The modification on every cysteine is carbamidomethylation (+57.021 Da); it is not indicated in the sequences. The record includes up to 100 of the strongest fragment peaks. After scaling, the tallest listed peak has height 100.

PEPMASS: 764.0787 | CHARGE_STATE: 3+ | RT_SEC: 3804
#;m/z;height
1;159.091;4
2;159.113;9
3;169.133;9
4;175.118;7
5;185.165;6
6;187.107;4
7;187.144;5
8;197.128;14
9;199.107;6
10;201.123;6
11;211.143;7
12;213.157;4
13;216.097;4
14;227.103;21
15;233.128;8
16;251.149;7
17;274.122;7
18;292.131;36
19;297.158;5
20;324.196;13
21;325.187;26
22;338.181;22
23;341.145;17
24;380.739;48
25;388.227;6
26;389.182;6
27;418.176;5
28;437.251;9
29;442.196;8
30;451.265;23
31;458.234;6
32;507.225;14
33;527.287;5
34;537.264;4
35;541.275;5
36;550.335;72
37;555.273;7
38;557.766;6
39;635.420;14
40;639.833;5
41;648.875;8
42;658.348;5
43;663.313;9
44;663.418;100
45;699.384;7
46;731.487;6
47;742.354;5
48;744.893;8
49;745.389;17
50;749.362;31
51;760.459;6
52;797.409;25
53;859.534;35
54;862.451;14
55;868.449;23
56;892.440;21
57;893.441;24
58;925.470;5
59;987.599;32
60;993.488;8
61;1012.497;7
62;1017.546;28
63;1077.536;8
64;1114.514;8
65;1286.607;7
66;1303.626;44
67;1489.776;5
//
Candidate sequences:
1. ISHLVLPVQPENTLK(+114.04)AGSCL (prob. 0.99)
Chemical formula: C100H168N28O31S
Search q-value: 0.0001
Source protein: Torsin-1A-interacting protein 1 (Tor1aip1, Q921T2)
Protein positions: 576-595
Measured neutral mass: 2289.214 Da
Order taken from the database: I1-S2, P10-E11, N12-T13, A16-S18, C19-L20
Explained peaks: [(292.131, "y2"), (507.225, "y5"), (749.362, "y6"), (862.451, "y7"), (1077.536, "y9"), (1303.626, "y11"), (201.123, "b2"), (338.181, "b3"), (451.265, "b4"), (550.335, "b5"), (663.418, "b6"), (760.459, "b7"), (380.739, "b7++"), (859.534, "b8"), (987.599, "b9"), (274.122, "y2-H2O"), (418.176, "y4-H2O"), (1286.607, "y11-NH3"), (635.420, "a6"), (169.133, "internal PV-CO"), (185.165, "internal LV-CO"), (197.128, "internal PV"), (199.107, "internal PE-CO"), (211.143, "internal LP"), (213.157, "internal LV"), (216.097, "internal NT"), (227.103, "internal PE"), (251.149, "internal HL"), (325.187, "internal PVQ"), (341.145, "internal PEN"), (437.251, "internal SHLV"), (442.196, "internal PENT"), (458.234, "internal K(+114.04)AGS"), (797.409, "internal PENTLK(+114.04)")]

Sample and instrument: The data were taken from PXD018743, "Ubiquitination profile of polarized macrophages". Species of origin: Mus musculus. The study profiles protein ubiquitination in mouse macrophages polarized by different stimuli. Macrophages treated with PBS (control), LPS (pro-inflammatory) or IL-4 (alternative stimulation) were subjected to ubiquitin-remnant (K-ε-GG) peptide enrichment and label-free LC-MS/MS, one run per condition. The sample: material: macrophages; treatment: interleukin-4; extract: K-ε-GG ubiquitin remnant peptide enrichment. Enzyme: trypsin. Tandem mass spectra were obtained on Q Exactive by means of HCD fragmentation.